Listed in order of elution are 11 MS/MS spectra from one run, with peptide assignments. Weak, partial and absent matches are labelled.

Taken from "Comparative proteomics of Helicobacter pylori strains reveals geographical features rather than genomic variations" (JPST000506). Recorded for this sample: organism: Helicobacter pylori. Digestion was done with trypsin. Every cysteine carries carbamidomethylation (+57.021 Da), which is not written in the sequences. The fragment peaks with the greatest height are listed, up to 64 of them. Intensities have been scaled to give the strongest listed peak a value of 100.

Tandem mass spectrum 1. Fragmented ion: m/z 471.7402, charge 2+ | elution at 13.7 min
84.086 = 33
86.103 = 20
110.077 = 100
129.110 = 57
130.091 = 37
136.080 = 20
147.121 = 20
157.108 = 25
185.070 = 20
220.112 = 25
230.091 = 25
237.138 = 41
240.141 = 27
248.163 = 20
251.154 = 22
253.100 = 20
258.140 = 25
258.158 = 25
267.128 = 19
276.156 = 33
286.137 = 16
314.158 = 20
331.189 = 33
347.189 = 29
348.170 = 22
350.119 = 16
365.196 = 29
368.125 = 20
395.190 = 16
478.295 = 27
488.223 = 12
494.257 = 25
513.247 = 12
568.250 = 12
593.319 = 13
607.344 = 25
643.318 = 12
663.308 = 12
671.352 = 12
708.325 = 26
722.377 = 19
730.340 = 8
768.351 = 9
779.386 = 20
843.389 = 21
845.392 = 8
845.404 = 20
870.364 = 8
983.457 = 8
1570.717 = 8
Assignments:
y2	248.163
y3	395.190
y5	671.352
y7	843.389
y4-CH4SO	494.257
y5-CH4SO	607.344
y6-CH4SO	722.377
y6-H2O	768.351
Peptide: VGDIYM(+15.99)TK [0.90]
Modifications: oxidation on M6
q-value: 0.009

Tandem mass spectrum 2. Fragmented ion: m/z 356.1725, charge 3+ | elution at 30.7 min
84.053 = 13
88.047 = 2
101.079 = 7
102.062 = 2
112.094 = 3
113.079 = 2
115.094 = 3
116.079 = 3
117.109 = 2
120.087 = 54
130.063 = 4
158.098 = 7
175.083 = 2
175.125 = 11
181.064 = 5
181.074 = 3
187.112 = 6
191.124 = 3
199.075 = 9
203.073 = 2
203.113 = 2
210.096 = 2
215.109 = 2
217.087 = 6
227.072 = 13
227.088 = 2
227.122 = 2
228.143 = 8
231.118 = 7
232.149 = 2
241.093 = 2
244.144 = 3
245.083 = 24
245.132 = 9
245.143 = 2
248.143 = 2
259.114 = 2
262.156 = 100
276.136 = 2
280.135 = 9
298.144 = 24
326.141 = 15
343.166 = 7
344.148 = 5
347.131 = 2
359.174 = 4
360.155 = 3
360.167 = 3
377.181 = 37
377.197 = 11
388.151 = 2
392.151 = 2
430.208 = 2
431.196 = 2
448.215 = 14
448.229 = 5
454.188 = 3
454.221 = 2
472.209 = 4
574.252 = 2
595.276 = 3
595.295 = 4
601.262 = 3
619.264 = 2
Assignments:
y2	262.156
y3	377.181
y4	448.215
y5	595.276
y5++	298.144
b3	344.148
b4	472.209
b5	619.264
y2-H2O	244.144
y3-H2O	359.174
y3-NH3	360.155
y4-H2O	430.208
y4-NH3	431.196
b3-H2O	326.141
b4-H2O	454.188
b5-H2O	601.262
QF-CO internal	248.143
QF internal	276.136
Peptide: EDVQFADSR [0.99]
Modifications: none
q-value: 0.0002
Protein: Urease subunit beta (ureB, P69996)

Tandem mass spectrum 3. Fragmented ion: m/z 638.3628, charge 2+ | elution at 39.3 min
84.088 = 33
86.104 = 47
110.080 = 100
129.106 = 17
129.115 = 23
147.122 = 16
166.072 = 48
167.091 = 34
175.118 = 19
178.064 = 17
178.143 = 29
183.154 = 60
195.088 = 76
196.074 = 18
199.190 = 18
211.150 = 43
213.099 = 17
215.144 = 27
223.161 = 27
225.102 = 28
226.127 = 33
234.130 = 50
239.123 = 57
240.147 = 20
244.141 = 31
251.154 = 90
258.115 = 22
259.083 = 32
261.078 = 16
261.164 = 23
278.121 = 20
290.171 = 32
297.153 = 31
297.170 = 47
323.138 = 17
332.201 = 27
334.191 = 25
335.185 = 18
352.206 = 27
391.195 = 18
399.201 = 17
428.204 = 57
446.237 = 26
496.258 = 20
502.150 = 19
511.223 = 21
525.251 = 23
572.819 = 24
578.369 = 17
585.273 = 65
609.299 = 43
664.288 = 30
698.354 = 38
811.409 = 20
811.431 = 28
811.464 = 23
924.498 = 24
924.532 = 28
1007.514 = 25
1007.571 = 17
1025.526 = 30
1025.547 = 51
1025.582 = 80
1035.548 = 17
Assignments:
y1	175.118
y3	391.195
y5	585.273
y6	698.354
y7	811.431
y8	924.532
y9	1025.582
b2	251.154
b5	578.369
y4-NH3	511.223
y9-H2O	1007.571
y10-H2O++	572.819
b3-H2O	334.191
R immonium	129.115
Peptide: IHTLLIGHSER [0.99]
Modifications: none
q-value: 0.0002
Protein: Triosephosphate isomerase (tpiA, P56076)

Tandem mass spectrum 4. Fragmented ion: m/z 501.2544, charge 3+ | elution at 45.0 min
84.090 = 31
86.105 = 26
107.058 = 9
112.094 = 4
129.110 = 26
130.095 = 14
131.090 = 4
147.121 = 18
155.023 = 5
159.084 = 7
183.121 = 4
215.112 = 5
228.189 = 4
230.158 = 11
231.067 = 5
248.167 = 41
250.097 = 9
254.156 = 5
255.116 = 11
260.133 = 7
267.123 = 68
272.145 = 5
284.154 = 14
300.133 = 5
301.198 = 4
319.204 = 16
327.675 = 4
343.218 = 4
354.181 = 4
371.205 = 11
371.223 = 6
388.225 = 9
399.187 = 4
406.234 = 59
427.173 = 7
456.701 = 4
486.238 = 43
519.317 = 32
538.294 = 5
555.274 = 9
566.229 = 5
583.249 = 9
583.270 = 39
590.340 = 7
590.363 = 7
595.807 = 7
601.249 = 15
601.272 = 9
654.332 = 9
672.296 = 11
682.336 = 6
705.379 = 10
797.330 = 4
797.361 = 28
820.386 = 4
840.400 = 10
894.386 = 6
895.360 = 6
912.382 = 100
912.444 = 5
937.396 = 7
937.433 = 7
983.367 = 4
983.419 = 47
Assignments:
y5	590.340
y6	705.379
b7	797.361
b7++	399.187
b8	912.382
b8++	456.701
b8-H2O	894.386
b8-NH3	895.360
Peptide: QEALM(+15.99)HADEVSKK [0.55]

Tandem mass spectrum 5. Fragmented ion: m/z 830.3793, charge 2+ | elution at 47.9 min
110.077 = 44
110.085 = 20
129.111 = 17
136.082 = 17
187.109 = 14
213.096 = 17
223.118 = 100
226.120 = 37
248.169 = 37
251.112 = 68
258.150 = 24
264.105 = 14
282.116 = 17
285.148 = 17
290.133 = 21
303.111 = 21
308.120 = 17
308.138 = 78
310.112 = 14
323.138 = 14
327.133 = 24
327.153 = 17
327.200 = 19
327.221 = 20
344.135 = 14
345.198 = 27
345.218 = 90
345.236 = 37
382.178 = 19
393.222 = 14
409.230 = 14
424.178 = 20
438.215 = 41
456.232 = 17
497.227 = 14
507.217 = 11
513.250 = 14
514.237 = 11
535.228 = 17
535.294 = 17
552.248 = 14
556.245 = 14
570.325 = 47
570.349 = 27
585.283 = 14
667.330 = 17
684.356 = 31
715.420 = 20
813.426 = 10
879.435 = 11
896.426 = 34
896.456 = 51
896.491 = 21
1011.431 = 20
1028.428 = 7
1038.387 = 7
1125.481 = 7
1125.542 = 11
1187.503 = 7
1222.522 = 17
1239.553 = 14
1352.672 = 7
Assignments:
y3	345.218
y5	570.325
y6	684.356
y8	896.456
y11	1239.553
b3	308.120
b11	1187.503
y3-H2O	327.200
y6-NH3	667.330
y8-NH3	879.435
y9-H2O++	497.227
y11-NH3	1222.522
Peptide: SYGLNNDPDNPQPTK [0.99]
Modifications: none
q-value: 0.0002

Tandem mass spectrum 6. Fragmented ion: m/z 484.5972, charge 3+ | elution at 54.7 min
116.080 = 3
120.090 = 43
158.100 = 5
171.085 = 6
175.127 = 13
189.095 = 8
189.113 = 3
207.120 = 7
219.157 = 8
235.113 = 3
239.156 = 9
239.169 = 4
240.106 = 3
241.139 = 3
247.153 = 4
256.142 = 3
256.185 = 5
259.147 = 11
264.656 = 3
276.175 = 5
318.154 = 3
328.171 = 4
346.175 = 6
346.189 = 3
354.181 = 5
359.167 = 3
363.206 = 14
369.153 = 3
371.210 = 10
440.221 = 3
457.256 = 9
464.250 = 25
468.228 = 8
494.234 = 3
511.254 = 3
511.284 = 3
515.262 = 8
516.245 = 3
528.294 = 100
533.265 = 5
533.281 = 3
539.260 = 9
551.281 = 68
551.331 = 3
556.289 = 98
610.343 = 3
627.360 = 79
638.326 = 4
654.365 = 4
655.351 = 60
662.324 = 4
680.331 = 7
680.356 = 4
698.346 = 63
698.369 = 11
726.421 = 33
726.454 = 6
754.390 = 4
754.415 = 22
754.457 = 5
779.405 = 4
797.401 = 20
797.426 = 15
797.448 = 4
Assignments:
y3	363.206
y4	464.250
y5	551.281
y6	698.346
y7	797.426
b3	371.210
b5	556.289
b6	655.351
b7	754.415
y3-NH3	346.175
y5-H2O	533.265
y6-H2O	680.331
y7-H2O	779.405
b2-NH3	239.156
b3-NH3	354.181
b4-NH3	468.228
b5-NH3	539.260
b6-NH3	638.326
a5	528.294
a6	627.360
Peptide: VRDNAVVFSTSTR [0.99]
Modifications: none
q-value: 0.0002
Protein: Aconitate hydratase B (acnB, P56418)

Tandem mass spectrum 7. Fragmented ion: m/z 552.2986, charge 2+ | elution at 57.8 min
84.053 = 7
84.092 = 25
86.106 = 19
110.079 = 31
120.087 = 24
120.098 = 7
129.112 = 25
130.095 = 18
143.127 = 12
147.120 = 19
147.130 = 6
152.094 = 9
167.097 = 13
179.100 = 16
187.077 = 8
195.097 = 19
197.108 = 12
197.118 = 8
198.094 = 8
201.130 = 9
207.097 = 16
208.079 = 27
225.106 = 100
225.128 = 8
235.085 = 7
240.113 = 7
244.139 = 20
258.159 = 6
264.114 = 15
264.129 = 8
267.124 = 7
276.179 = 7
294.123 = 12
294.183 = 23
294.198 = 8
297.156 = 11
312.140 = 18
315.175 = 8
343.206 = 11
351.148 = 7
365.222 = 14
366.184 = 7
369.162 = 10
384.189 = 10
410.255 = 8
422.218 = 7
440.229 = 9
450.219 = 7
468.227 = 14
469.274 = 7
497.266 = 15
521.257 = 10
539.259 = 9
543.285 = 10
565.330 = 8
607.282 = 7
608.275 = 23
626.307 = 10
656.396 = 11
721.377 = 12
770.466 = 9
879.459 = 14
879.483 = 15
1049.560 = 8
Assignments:
y2	294.183
y3	365.222
y5	565.330
y9	879.483
b5	468.227
b6	539.259
b3-H2O	294.123
b7-H2O	608.275
b8-H2O	721.377
a5	440.229
parent-H2O++	543.285
Peptide: SHSGVASIAFK [0.99]
Modifications: none
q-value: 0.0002
Protein: Aspartokinase (lysC, O25827)

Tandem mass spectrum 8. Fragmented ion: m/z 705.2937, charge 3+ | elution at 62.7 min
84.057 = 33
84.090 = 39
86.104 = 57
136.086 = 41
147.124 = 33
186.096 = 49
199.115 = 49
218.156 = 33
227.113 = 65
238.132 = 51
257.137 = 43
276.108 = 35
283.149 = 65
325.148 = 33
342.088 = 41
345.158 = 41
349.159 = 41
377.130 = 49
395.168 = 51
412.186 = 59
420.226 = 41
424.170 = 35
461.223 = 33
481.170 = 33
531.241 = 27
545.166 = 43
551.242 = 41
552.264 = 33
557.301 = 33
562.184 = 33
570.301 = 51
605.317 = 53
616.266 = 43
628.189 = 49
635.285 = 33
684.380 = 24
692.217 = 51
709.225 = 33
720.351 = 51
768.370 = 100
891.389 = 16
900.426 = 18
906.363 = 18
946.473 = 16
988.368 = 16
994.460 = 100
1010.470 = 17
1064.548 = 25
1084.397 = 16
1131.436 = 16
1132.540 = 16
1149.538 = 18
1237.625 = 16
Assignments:
y4	420.226
y7	768.370
y9	994.460
b5	562.184
b6	709.225
b5-NH3	545.166
Peptide: DNM(+15.99)QGM(+15.99)PANEPEYGQAMAK [0.90]
Modifications: oxidation on M3 and oxidation on M6
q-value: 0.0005

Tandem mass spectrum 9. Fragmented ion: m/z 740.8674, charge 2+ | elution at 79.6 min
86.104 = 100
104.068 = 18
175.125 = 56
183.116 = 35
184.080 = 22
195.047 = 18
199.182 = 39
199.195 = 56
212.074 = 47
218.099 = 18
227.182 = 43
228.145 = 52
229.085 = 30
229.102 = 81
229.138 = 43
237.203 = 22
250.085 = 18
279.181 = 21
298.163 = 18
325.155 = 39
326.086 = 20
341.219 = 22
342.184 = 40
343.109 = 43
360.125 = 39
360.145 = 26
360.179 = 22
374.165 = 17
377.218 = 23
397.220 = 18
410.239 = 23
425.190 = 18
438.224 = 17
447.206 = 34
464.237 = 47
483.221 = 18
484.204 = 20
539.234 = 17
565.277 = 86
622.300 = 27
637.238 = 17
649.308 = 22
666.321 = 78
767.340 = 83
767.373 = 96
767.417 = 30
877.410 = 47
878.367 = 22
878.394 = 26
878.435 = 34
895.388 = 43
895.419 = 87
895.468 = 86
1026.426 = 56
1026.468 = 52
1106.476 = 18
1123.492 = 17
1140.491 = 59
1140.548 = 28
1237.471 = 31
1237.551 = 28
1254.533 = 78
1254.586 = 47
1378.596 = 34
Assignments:
y4	464.237
y5	565.277
y6	666.321
y7	767.373
y8	895.419
y9	1026.468
y11	1254.533
b3	341.219
y2-H2O	228.145
y4-NH3	447.206
y6-NH3	649.308
y6-NH3++	325.155
y8-H2O	877.410
y8-NH3	878.394
y10-NH3	1123.492
y11-NH3	1237.551
a2	199.182
Peptide: ILNNMQTTTSMAR [0.99]
Modifications: none
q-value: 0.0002

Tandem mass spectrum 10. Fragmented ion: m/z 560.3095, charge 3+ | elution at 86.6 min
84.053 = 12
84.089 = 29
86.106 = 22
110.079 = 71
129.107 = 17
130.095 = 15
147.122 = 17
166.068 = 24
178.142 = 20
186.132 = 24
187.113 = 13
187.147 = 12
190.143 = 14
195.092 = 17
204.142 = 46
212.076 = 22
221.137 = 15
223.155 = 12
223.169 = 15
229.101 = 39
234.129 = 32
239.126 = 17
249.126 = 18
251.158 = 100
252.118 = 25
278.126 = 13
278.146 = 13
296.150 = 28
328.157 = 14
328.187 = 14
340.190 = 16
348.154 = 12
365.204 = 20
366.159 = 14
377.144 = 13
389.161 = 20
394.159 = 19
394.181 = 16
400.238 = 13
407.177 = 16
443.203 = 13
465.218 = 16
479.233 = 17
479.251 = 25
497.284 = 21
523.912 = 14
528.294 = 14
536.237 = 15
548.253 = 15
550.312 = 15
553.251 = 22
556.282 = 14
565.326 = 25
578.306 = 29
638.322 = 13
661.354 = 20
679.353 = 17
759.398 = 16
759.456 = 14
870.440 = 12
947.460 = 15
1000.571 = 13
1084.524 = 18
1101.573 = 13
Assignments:
y5	565.326
y9	1000.571
b4	479.233
b5	578.306
b6	679.353
y8-NH3	870.440
b6-H2O	661.354
a2	223.155
a5	550.312
Peptide: LHNNVTLQGHTFIGK [0.90]
Modifications: none
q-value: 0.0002
Protein: Acyl-[acyl-carrier-protein]--UDP-N-acetylglucosamine O-acyltransferase (lpxA, Q9ZJL7)

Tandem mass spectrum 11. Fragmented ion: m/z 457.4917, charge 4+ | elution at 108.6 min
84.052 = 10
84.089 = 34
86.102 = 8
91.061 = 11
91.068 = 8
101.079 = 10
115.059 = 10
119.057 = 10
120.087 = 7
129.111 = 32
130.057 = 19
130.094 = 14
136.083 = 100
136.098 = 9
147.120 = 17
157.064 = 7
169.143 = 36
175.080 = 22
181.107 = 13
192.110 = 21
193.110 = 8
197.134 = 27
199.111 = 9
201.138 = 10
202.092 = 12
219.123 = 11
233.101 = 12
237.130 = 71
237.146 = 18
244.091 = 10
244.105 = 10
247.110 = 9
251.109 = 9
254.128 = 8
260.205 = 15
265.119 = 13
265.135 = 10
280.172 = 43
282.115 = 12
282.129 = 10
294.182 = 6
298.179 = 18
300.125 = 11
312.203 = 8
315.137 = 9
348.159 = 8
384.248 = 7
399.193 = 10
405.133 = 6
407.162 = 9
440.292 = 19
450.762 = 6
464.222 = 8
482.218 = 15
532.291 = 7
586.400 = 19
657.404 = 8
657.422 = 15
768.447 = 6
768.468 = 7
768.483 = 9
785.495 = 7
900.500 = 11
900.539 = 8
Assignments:
y5	586.400
y6	657.422
y7	785.495
y8	900.500
y8++	450.762
y9++	532.291
b4	399.193
y4-H2O	440.292
y7-NH3	768.468
y7-H2O++	384.248
b5-H2O	482.218
Peptide: DSPVTYTYDQAKPTIK [0.90]
Modifications: none
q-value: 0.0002